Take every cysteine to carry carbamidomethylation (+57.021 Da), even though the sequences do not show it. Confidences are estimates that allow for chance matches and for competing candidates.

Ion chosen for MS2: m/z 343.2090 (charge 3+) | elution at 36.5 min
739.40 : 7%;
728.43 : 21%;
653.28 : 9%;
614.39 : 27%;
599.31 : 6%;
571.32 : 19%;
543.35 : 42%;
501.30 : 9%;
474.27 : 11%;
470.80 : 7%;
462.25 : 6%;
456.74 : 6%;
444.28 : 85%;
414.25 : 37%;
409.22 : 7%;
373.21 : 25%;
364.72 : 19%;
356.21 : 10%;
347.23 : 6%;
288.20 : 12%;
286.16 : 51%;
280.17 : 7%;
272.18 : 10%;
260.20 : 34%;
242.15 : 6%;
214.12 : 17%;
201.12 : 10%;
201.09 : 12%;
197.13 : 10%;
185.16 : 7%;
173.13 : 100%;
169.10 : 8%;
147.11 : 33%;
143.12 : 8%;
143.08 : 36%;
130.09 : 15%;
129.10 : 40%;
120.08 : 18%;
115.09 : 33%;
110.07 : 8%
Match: SIVNIKPEK [0.99]
Modifications: none | Molecular formula: C46H82N12O14 | Calculated mass: 1026.6073 Da | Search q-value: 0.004 | Organism: Cricetulus griseus | Precursor neutral mass: 1026.605 Da | Order not fixed by the main ion series: P7-E8
Annotated peaks: a2+ (173.13) | y1-H2O+ (129.10) | y7++ (414.25) | y1+ (147.11) | y5+ (614.39) | y3+ (373.21) | y6+ (728.43) | y6++ (364.72) | y1-NH3+ (130.09) | y6-NH3++ (356.21) | b2+ (201.12) | y4+ (501.30) | y8++ (470.80) | y4-H2O++ (242.15)

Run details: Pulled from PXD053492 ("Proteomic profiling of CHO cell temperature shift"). Derived from Cricetulus griseus. Experimental condition: strain: CHO-K1 (monoclonal antibody producing); material: cells; medium: SFM-II; treatment: 37 °C (no shift). Enzymatic digestion was performed using trypsin. Recorded with HCD fragmentation (instrument: Orbitrap Eclipse).